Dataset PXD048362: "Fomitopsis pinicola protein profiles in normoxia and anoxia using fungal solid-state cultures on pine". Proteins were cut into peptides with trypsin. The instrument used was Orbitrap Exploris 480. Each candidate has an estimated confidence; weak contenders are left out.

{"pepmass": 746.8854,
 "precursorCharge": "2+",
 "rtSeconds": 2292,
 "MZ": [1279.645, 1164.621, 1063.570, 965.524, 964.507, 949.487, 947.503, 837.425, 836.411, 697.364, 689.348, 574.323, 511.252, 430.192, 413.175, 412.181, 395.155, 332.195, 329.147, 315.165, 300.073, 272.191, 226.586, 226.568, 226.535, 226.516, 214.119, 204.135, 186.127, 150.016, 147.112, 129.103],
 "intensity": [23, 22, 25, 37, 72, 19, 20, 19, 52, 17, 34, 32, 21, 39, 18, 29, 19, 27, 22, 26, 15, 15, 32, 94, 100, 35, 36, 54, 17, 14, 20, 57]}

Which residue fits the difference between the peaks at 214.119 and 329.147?
Delta = 115.028; match: aspartate (D) (residue mass 115.027).

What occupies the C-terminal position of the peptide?
K (lysine).

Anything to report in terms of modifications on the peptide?
Negative.

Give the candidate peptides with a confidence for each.
VNDTVKFDLEQGK
Estimated confidence: high

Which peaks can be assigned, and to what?
964.507 y8
129.103 y1-18
204.135 y2
836.411 y7
430.192 b4
214.119 b2
689.348 y6
574.323 y5
412.181 b4-18
332.195 y3
315.165 y3-17
1063.570 y9
1279.645 y11
1164.621 y10
329.147 b3
511.252 b5-18
147.112 y1
697.364 y12^2+
186.127 a2

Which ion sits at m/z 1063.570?
The annotation at m/z 1063.570 is y9, which stands for the last 9 residues (VKFDLEQGK), charge 1+.

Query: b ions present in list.
b2, b3 and b4.

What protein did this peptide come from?
40S ribosomal protein S4 (DAEQUDRAFT_751742, A0A165NTI6, Daedalea quercina), residues 187 to 199; number of other genes with the same peptide: 1.